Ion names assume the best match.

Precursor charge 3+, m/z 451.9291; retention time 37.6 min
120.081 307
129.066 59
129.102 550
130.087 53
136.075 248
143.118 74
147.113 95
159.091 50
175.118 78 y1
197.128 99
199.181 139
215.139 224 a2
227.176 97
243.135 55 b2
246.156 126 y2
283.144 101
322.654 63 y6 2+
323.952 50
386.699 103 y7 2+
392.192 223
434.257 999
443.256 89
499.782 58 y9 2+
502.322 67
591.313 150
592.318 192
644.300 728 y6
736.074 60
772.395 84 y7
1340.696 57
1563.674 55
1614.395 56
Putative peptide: EIILLKPEGDAR (almost certain)
Modified residues: none
Molecular formula: C60H104N16O19
Calculated mass: 1352.7664 Da
Mass error: -0.7 ppm
Explained intensity: 28%
Backbone bonds with an ion: 6 of 11
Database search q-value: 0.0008
Source protein: Nesprin-2 (SYNE2, Q8WXH0)
Residues: 2085-2096
Species: Homo sapiens
Observed mass: 1352.765 Da

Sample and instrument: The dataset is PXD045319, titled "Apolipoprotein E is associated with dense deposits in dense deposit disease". Material from Homo sapiens was analysed. Recorded for this sample: material: laser-microdissected glomeruli (FFPE kidney biopsy). Proteins were digested with trypsin.